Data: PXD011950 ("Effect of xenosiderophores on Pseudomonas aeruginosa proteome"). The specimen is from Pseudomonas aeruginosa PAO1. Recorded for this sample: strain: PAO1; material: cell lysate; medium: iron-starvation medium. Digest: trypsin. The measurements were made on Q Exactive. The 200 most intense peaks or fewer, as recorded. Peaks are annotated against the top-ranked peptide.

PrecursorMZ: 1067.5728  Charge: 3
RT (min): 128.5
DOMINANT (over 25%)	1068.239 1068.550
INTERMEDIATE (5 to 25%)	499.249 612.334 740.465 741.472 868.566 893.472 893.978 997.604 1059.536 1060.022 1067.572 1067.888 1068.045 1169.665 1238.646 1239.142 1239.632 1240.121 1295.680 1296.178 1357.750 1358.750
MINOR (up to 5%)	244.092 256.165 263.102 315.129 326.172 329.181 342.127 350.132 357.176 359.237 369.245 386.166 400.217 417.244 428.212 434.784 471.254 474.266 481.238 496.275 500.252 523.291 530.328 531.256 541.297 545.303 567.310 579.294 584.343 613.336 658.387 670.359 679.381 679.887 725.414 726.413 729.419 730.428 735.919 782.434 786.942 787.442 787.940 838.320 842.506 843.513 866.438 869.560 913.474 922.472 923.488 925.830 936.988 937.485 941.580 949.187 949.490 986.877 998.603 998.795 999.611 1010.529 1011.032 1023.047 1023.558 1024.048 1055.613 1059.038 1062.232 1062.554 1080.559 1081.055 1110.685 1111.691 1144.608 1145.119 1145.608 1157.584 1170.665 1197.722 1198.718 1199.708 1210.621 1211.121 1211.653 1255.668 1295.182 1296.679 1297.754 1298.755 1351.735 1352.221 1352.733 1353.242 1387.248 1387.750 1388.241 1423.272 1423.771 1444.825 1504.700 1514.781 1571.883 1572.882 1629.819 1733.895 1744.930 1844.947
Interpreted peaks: 244.092 [b(3)], 256.165 [int(IAA)], 329.181 [a(4)], 357.176 [b(4)], 400.217 [y(3)-NH3], 417.244 [y(3)], 428.212 [b(5)], 434.784 [y(7)++], 471.254 [a(6)], 481.238 [b(6)-H2O], 499.249 [b(6)], 500.252 [b(6) isotope], 530.328 [y(4)], 584.343 [a(7)], 612.334 [b(7)], 613.336 [b(7) isotope], 679.381 [y(11)++], 679.887 [y(11)++ isotope], 725.414 [b(8)], 726.413 [b(8) isotope], 735.919 [y(12)++], 740.465 [y(6)], 741.472 [y(6) isotope], 782.434 [b(9)], 868.566 [y(7)], 913.474 [b(10)], 922.472 [b(19)++], 997.604 [y(8)], 998.603 [y(8) isotope], 999.611 [y(8) 2nd isotope], 1023.047 [y(18)++], 1023.558 [y(18)++ isotope], 1067.572 [prec+++], 1080.559 [y(19)++], 1081.055 [y(19)++ isotope], 1110.685 [y(9)], 1111.691 [y(9) isotope], 1144.608 [y(20)++], 1145.119 [y(20)++ isotope], 1197.722 [y(10)], 1198.718 [y(10) isotope], 1238.646 [y(22)++], 1239.142 [y(22)++ isotope], 1255.668 [b(13)], 1295.182 [y(23)++], 1295.680 [y(23)++ isotope], 1296.178 [y(23)++ 2nd isotope], 1296.679 [y(23)++ 3rd isotope], 1351.735 [y(24)++], 1357.750 [y(11)], 1358.750 [y(11) isotope], 1387.248 [y(25)++], 1514.781 [b(16)], 1571.883 [y(13)], 1629.819 [b(17)]
Peptide call: AGDIAALIGMKDVTTGDTLC[+57.0215]SIEKPIILER - 0.99
Mods: carbamidomethylation on C20; Monoisotopic mass: 3199.6832 Da; Precursor mass error: +4.2 ppm; From protein: Elongation factor G 1 (fusA, Q9HWD2); Organism: Pseudomonas aeruginosa; Measured neutral mass: 3199.697 Da